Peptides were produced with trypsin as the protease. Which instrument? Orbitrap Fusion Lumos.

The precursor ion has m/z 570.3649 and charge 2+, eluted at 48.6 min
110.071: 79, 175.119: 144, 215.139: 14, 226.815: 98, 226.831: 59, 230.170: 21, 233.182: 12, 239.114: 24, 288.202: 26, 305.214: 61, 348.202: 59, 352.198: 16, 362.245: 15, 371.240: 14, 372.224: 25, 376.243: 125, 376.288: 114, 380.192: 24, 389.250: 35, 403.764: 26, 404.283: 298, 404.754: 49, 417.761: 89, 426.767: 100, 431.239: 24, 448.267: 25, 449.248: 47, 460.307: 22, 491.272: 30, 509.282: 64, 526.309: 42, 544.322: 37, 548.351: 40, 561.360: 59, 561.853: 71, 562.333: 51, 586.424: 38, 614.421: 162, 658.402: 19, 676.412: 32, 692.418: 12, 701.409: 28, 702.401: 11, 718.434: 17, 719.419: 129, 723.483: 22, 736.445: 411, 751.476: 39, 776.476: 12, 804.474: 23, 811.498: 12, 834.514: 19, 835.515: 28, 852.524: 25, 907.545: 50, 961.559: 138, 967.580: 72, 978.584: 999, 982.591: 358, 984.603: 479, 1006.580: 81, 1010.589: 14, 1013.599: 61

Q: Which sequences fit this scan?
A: (+304.21)-VPLHTLR 99%

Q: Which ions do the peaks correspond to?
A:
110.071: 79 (immonium H), 175.119: 144 (y1), 215.139: 14 (?), 226.815: 98 (?), 226.831: 59 (?), 230.170: 21 (?), 233.182: 12 (?), 239.114: 24 (?), 288.202: 26 (y2), 305.214: 61 (tag ion), 348.202: 59 (int. PLH), 352.198: 16 (int. LHT), 362.245: 15 (?), 371.240: 14 (y3-H2O), 372.224: 25 (y3-NH3), 376.243: 125 (b4++), 376.288: 114 (a1), 380.192: 24 (?), 389.250: 35 (y3), 403.764: 26 (?), 404.283: 298 (b1), 404.754: 49 (?), 417.761: 89 (b5-H2O++), 426.767: 100 (b5++), 431.239: 24 (?), 448.267: 25 (?), 449.248: 47 (int. PLHT), 460.307: 22 (?), 491.272: 30 (?), 509.282: 64 (y4-NH3), 526.309: 42 (y4), 544.322: 37 (?), 548.351: 40 (?), 561.360: 59 (precursor-H2O++), 561.853: 71 (precursor-NH3++), 562.333: 51 (int. PLHTL), 586.424: 38 (a3), 614.421: 162 (b3), 658.402: 19 (?), 676.412: 32 (?), 692.418: 12 (?), 701.409: 28 (?), 702.401: 11 (?), 718.434: 17 (y6-H2O), 719.419: 129 (y6-NH3), 723.483: 22 (a4), 736.445: 411 (y6), 751.476: 39 (b4), 776.476: 12 (?), 804.474: 23 (?), 811.498: 12 (?), 834.514: 19 (b5-H2O), 835.515: 28 (?), 852.524: 25 (b5), 907.545: 50 (?), 961.559: 138 (?), 967.580: 72 (?), 978.584: 999 (?), 982.591: 358 (?), 984.603: 479 (?), 1006.580: 81 (?), 1010.589: 14 (?), 1013.599: 61 (?)

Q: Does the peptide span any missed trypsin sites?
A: Zero.

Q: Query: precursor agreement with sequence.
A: A theoretical m/z of 570.3646 puts the error at +0.5 ppm.

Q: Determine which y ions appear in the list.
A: y1, y2, y3, y4 and y6.